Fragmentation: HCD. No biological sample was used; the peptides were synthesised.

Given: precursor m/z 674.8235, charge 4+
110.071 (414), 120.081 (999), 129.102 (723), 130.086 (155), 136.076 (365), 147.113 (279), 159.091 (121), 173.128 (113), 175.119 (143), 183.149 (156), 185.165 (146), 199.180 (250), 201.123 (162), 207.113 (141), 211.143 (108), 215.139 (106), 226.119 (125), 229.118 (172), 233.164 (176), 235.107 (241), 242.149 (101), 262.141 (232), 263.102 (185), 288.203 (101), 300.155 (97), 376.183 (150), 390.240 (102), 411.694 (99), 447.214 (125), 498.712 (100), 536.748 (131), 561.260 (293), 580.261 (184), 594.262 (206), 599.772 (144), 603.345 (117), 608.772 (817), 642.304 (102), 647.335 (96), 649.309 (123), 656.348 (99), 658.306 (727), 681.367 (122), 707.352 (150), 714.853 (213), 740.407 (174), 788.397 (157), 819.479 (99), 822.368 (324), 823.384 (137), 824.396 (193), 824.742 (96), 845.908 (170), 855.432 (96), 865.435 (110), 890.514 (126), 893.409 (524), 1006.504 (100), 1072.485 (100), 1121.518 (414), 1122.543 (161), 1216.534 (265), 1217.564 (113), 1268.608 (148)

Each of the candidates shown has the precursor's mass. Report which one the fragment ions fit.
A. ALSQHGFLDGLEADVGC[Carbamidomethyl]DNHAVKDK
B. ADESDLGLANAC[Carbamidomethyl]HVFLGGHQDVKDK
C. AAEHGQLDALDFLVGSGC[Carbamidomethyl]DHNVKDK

C. b and y ions matched in the spectrum: 4 for A, 3 for B and 25 for C.

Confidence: 0.99
Peaks accounted for: 147.11 [y1]; 262.14 [y2]; 390.24 [y3]; 603.35 [y5]; 740.41 [y6]; 855.43 [y7]; 1072.49 [y9]; 536.75 [y9²⁺]; 580.26 [y10²⁺]; 1216.53 [y11]; 608.77 [y11²⁺]; 658.31 [y12²⁺]; 714.85 [y13²⁺]; 788.40 [y14²⁺]; 845.91 [y15²⁺]; 594.26 [b6]; 707.35 [b7]; 822.37 [b8]; 411.69 [b8²⁺]; 893.41 [b9]; 447.21 [b9²⁺]; 1006.50 [b10]; 1121.52 [b11]; 561.26 [b11²⁺]; 1268.61 [b12]; 129.10 [y1-H2O]; 130.09 [y1-NH3]; 599.77 [y11-H2O²⁺]; 649.31 [y12-H2O²⁺]; 201.12 [internal LD-CO]; 229.12 [internal LD]; 235.11 [internal DF-CO]; 242.15 [internal QL]; 263.10 [internal DF]; 300.16 [internal LDA]; 110.07 [imm. H]; 120.08 [imm. F]